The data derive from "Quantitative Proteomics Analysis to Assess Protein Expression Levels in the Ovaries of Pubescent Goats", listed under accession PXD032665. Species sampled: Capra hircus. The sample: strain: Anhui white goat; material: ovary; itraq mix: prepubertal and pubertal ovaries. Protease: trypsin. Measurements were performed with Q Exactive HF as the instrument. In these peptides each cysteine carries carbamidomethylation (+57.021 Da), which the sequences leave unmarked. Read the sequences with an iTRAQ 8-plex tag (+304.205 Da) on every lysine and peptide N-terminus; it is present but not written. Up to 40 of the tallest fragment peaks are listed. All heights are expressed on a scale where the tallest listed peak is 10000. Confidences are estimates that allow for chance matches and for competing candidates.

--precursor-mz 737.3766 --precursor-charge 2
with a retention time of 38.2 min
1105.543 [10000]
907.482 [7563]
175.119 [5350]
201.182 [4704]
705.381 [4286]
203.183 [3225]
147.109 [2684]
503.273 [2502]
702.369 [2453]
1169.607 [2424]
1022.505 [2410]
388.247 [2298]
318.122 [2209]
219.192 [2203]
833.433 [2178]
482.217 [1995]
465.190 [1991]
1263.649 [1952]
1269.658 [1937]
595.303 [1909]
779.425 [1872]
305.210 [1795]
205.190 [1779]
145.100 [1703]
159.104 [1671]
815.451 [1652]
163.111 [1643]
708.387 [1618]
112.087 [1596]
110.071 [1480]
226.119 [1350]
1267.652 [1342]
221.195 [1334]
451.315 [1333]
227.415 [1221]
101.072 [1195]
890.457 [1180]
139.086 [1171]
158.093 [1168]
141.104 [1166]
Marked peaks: y(1) at 175.12, y(3) at 482.22, y(4) at 595.30, y(5) at 708.39, y(6) at 779.43, y(7) at 907.48, y(8) at 1022.51, y(1)-NH3 at 158.09, y(2)-NH3 at 318.12, y(3)-NH3 at 465.19, y(7)-NH3 at 890.46, b(2)-CH4SO at 503.27, b(4)-CH4SO at 702.37, b(5)-CH4SO at 815.45, p-CH4SO 2+ at 705.38, immonium Q at 101.07, immonium R-NH3 at 112.09, cleaved tag at 305.21
Matches: {"M[Oxidation]DQAIIFCR": "99%"}
Mods: oxidation on M1 | Monoisotopic mass: 1472.7423 Da | Mass error: -2.5 ppm | Bond coverage: 7 of 8 | Precursor neutral mass: 1472.739 Da | Residues whose order the peaks leave open: F7-C8